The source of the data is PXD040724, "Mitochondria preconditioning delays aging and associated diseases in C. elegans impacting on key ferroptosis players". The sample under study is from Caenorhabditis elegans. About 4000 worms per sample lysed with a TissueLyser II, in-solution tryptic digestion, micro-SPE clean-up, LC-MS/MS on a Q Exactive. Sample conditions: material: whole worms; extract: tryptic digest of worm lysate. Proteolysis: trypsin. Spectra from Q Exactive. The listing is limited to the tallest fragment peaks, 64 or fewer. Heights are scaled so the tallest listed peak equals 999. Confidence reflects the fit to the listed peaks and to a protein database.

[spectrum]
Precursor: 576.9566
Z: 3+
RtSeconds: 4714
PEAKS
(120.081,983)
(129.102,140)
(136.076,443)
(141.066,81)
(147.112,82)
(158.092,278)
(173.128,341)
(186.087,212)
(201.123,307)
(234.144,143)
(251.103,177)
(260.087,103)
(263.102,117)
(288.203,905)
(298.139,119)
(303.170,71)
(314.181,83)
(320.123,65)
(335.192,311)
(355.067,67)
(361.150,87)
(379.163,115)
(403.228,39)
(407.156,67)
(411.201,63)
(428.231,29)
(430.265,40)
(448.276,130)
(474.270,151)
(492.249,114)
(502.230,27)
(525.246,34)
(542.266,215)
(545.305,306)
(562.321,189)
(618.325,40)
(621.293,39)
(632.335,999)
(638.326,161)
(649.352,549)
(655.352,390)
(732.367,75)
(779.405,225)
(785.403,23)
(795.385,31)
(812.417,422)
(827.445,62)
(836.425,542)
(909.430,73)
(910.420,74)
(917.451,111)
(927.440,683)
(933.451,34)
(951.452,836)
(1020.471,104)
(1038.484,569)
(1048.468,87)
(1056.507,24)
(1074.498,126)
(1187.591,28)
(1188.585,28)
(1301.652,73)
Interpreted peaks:
147.112 → y1
234.144 → y2
335.192 → y3
448.276 → y4
562.321 → y5
649.352 → y6
812.417 → y7
927.440 → y8
1074.498 → y9
1187.591 → y10
1301.652 → y11
186.087 → b2
428.231 → b4
542.266 → b5
655.352 → b6
917.451 → b8
129.102 → y1-H2O
430.265 → y4-H2O
632.335 → y6-NH3
795.385 → y7-NH3
909.430 → y8-H2O
910.420 → y8-NH3
1056.507 → y9-H2O
411.201 → b4-NH3
525.246 → b5-NH3
638.326 → b6-NH3
785.403 → b7-NH3
158.092 → a2
251.103 → internal YS
263.102 → internal FD
314.181 → internal ANK
120.081 → immonium F
136.076 → immonium Y
1188.585 → y10+i
Proposed peptides:
1) NANKNLFDYSNLTSK | 0.99
Molecular formula: C75H117N21O26
Error: +0.1 ppm
Backbone bonds with an ion: 12 of 14
Protein match: Fatty acid-binding protein homolog 2 (lbp-2, Q20224)
Protein positions: 67-81
Protein's organism: Caenorhabditis elegans
Observed mass: 1727.848 Da
Order not fixed by the main ion series: N1-A2, N3-K4
Looks chimeric with: LSDGFSAADLR, charge 2, m/z 576.29; its peaks: b2 201.123, y2 288.203, y3 403.228, y4 474.270, y5 545.305, y7 779.405, y8 836.425, y9 951.452, y10 1038.484